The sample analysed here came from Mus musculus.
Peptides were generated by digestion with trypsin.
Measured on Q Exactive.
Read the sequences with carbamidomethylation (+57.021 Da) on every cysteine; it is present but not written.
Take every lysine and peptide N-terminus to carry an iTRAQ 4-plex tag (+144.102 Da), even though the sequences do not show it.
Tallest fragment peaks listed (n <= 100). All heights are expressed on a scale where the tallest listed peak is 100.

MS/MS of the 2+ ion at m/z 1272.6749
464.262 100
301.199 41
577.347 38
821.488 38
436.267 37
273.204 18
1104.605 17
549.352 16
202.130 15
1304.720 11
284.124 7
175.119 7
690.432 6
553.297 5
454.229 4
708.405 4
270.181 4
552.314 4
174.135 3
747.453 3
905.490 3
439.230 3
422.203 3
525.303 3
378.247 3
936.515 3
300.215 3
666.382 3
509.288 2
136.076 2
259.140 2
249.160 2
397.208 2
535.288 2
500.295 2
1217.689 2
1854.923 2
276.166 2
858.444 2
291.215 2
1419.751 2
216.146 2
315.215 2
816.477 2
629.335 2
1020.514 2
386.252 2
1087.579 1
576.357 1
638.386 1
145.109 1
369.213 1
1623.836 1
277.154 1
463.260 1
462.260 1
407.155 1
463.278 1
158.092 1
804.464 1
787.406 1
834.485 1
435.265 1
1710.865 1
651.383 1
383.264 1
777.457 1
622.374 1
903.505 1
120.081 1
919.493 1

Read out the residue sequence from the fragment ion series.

Precursor at m/z 1272.6749 and 2+, hence neutral mass 2543.335 Da.

Stepping through the y ions from the C-terminus, beginning from water plus a proton (19.018):
y1 175.119: +156.101 = R
y2 276.166: +101.047 = T
y3 439.230: +163.064 = Y
y4 552.314: +113.084 = L/I
y5 651.383: +99.069 = V
y6 708.405: +57.022 = G
y7 821.488: +113.083 = L/I
y8 936.515: +115.027 = D
y10 1104.605: +168.090 = a gap (could be A + P, in either order)
y11 1217.689: +113.084 = L/I
y12 1304.720: +87.031 = S
y13 1419.751: +115.031 = D
y15 1623.836: +204.085 = a gap (could be F + G, in either order)
y16 1710.865: +87.029 = S
y18 1854.923: +144.058 = a gap (could be G + S, in either order)
Step from the last y ion to MH+: 689.42 = unidentified residues

b-ion ladder, read starting at the N-terminus, from a single proton (1.007):
b1 202.130: +201.123 = G with the terminal +144.10
b2 301.199: +99.069 = V
b3 464.262: +163.063 = Y
b4 577.347: +113.085 = L/I
b5 690.432: +113.085 = L/I
b6 747.453: +57.021 = G
b7 834.485: +87.032 = S

These singly charged ions give only part of the sequence: GVYLLGSS[204.085]DSL[168.090]DLGVLYTR. I and L are not distinguished.

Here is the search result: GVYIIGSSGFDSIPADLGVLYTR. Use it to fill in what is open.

204.085: GF, 204.090 by calculation
168.090: PA, 168.090 by calculation
The whole peptide comes to 2543.339 Da, against 2543.335 measured.

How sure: near certain, 99%
Peak annotations:
mz,ion
175.12,y1
276.17,y2
439.23,y3
552.31,y4
651.38,y5
708.41,y6
821.49,y7
936.52,y8
1104.61,y10
1217.69,y11
1304.72,y12
1419.75,y13
1623.84,y15
1710.87,y16
1854.92,y18
202.13,b1
301.20,b2
464.26,b3
577.35,b4
690.43,b5
747.45,b6
834.49,b7
158.09,y1-NH3
259.14,y2-NH3
422.20,y3-NH3
535.29,y4-NH3
804.46,y7-NH3
919.49,y8-NH3
1087.58,y10-NH3
816.48,b7-H2O
903.51,b8-H2O
174.14,a1
273.20,a2
436.27,a3
549.35,a4
249.16,internal YI-CO
270.18,internal LGV
277.15,internal YI
284.12,internal PAD
369.21,internal SIPA
383.26,internal LGVL
397.21,internal IPAD
407.16,internal SGFD
454.23,internal PADLG
553.30,internal PADLGV
120.08,immonium F
136.08,immonium Y
145.11,tag ion